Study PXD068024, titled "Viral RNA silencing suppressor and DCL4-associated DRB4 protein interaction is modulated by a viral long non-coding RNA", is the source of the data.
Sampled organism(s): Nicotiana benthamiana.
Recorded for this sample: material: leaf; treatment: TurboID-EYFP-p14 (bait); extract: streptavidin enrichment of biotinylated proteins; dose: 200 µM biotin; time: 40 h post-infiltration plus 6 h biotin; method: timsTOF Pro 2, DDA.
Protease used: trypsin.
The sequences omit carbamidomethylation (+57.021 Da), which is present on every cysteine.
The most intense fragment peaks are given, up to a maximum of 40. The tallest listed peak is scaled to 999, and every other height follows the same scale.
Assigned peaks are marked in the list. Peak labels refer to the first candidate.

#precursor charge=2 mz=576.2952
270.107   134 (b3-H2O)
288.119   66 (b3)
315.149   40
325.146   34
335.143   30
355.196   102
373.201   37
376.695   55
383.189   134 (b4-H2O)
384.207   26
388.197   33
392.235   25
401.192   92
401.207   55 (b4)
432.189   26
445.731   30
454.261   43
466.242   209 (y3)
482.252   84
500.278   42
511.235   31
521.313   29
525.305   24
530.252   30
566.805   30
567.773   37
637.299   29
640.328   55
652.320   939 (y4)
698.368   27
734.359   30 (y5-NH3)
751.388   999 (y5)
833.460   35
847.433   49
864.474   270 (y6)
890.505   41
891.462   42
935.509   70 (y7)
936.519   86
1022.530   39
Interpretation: ESAIVWQYR
ID confidence: almost certain
Mods: none; Formula: C53H78N14O15; Calculated mass: 1150.5771 Da; Precursor error: -1.1 ppm; Intensity explained: 69%; Observed mass: 1150.576 Da